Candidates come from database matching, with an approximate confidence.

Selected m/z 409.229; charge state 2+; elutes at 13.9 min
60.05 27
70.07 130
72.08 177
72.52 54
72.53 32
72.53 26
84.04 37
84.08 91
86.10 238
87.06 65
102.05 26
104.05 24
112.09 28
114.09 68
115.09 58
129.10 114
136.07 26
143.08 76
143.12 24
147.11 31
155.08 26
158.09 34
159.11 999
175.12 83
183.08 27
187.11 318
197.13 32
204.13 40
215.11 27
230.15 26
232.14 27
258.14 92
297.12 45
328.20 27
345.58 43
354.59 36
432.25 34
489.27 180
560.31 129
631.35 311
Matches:
1. SVAAGSLGR - almost certain, 99%
Mods: none | Theoretical neutral mass: 816.4454 Da | Cleavages seen: 6 of 8 | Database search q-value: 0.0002 | From protein: HEAT repeat domain-containing protein (NITMOv2_1181, A0A0K2GAI1) | Protein's organism: Nitrospira moscoviensis | Observed mass: 816.443 Da | Order taken from the database: S1-V2, S6-L7
Assignments: 159.11 = a2, 187.11 = b2, 631.35 = y7, 86.10 = imm. L/I, 489.27 = y5, 72.08 = imm. V, 560.31 = y6, 258.14 = b3, 175.12 = y1, 143.08 = internal-AA, 115.09 = internal-AA-CO, 158.09 = y1-NH3, 432.25 = y4, 112.09 = imm. R-NH3, 232.14 = y2, 328.20 = y3-NH3, 60.05 = a1, 215.11 = y2-NH3, 230.15 = a3

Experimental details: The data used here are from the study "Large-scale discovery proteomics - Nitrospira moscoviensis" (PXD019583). Organism(s): Nitrospira moscoviensis. Experimental condition: run type: fraction series; strain: M-1; genome: NZ_CP011801.1; material: cells; medium: NOB mineral salts medium with nitrite; setting: membrane bioreactor, steady state; extract: soluble protein fraction, high pH reversed-phase fractionated; fraction: high pH fraction 2. Enzyme used for proteolysis: trypsin. MS instrument: Q Exactive.